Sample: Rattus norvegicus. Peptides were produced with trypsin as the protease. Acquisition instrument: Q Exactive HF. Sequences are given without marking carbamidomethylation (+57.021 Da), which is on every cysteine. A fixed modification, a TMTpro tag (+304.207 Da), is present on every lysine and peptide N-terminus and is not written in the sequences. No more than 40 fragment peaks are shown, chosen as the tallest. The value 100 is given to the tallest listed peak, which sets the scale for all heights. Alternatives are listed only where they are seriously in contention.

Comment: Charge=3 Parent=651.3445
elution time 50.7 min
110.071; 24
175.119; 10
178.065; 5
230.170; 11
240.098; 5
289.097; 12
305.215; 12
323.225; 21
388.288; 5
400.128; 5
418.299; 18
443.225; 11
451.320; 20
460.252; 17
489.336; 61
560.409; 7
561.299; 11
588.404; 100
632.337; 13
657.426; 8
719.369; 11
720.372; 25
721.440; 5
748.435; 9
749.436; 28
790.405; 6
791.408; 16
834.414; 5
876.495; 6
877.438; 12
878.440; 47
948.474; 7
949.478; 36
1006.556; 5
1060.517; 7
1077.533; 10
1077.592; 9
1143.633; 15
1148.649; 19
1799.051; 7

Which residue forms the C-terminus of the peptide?
Arginine, i.e. R.

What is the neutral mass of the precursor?
In daltons, 1951.012, from (m/z − 1.00728) × 3.

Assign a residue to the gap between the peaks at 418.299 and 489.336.
A gap of 71.037 fits alanine (A), residue mass 71.037.

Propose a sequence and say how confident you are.
LAVCQQASASATPTSR (99%)

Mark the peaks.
[(175.119, "y1"), (460.252, "y4"), (561.299, "y5"), (632.337, "y6"), (719.369, "y7"), (790.405, "y8"), (877.438, "y9"), (948.474, "y10"), (418.299, "b1"), (489.336, "b2"), (588.404, "b3"), (748.435, "b4"), (876.495, "b5"), (443.225, "y4-17"), (560.409, "a3"), (289.097, "int(CQ)"), (305.215, "whole tag")]

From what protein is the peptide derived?
Mitochondrial glutamate carrier 2 (Slc25a18, Q505J6), residues 141 to 156.

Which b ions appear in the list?
b1, b2, b3, b4 and b5.

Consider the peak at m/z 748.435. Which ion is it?
The peak at m/z 748.435 is the ion b4, which here means the first 4 residues (LAVC), charge 1+.

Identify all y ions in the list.
y1, y4, y5, y6, y7, y8, y9 and y10.